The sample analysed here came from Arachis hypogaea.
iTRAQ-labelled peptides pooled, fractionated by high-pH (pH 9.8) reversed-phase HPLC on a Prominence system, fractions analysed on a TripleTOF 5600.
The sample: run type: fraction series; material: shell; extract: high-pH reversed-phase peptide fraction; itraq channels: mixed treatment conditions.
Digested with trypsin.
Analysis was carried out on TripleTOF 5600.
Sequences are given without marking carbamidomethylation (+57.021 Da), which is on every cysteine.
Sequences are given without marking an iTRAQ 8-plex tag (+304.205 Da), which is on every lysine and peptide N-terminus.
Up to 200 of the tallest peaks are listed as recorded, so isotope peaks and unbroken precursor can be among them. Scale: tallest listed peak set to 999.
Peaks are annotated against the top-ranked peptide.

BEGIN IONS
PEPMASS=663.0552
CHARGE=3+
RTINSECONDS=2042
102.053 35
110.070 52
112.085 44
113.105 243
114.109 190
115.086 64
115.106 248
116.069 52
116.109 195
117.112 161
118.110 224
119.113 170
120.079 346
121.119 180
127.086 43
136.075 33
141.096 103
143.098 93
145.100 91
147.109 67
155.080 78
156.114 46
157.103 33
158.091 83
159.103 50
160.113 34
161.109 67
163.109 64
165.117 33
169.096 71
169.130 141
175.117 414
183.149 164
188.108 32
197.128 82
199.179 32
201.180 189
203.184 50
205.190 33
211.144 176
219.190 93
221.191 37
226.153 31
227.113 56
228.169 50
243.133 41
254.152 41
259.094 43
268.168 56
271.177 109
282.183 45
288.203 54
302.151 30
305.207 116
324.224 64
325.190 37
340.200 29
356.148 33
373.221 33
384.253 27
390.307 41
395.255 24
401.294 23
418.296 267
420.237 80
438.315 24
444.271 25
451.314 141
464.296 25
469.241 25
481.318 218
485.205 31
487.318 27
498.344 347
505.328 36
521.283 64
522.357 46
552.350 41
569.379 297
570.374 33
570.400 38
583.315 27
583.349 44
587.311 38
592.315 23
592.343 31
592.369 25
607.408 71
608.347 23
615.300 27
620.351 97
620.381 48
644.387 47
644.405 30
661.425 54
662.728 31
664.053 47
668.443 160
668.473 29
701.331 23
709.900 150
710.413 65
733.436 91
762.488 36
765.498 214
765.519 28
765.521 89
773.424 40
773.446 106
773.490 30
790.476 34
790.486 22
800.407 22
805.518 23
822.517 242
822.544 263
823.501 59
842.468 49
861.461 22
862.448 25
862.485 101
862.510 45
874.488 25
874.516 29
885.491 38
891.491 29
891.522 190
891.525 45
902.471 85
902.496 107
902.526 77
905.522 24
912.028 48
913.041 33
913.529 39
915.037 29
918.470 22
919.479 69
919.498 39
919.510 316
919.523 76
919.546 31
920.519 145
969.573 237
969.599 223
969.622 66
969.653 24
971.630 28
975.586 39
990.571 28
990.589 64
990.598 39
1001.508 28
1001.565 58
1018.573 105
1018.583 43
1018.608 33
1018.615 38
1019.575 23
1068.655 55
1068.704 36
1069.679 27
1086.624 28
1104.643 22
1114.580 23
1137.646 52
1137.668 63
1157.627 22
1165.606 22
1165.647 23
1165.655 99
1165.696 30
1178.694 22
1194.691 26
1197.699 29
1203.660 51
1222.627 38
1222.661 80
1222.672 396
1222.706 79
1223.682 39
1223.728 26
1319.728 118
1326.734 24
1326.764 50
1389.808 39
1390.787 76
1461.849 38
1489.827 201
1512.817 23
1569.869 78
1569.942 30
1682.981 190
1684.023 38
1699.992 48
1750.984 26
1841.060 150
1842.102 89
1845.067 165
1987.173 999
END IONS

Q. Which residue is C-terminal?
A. Arginine, i.e. R.

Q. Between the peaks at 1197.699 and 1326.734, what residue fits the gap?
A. The peaks are 129.035 apart, matching glutamate (E) with residue mass 129.043.

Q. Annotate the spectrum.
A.
y1	175.117
y2	288.203
y3	401.294
y4	498.344
y5	569.379
y6	668.443
y7	765.498
y8	822.517
y9	969.599
y10	1068.655
y11	1197.699
y12	1326.734
y14	1569.869
b1	418.296
b2	505.328
b3	661.425
b4	790.476
b5	919.510
b6	1018.583
b7	1165.655
b8	1222.672
b9	1319.728
b10^2+	709.900
b11	1489.827
b13	1699.992
y1-17	158.091
y2-17	271.177
y3-17	384.253
y4-17	481.318
y5-17	552.350
b2-18	487.318
b3-17	644.405
b4-17	773.446
b5-17	902.496
b6-17	1001.565
a1	390.307
a5	891.522
a6	990.589
parent	1987.173
GP-28 internal	127.086
GP internal	155.080
AP internal	169.096
PL-28 internal	183.149
PV internal	197.128
PL internal	211.144
GPV internal	254.152
EE internal	259.094
PVA internal	268.168
APL internal	282.183
FGP internal	302.151
reporter	113.105
reporter	114.109
reporter	115.106
reporter	116.109
reporter	117.112
reporter	118.110
reporter	119.113
reporter	121.119
b5 13C	920.519
b8 13C	1223.682

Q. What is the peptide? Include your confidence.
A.
#1 ISREEVFGPVAPLLR: 0.99

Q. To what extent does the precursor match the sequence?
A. Using the theoretical m/z of 663.0596, one obtains an error of -6.6 ppm.

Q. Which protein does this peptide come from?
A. Succinate-semialdehyde dehydrogenase (Ahy_A07g035935, A0A445CEU3), residues 435 to 449.

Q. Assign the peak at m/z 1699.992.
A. m/z 1699.992 is assigned as b13, that is, the first 13 residues (ISREEVFGPVAPL), charge 1+.

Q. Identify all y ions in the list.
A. y1, y2, y3, y4, y5, y6, y7, y8, y9, y10, y11, y12 and y14.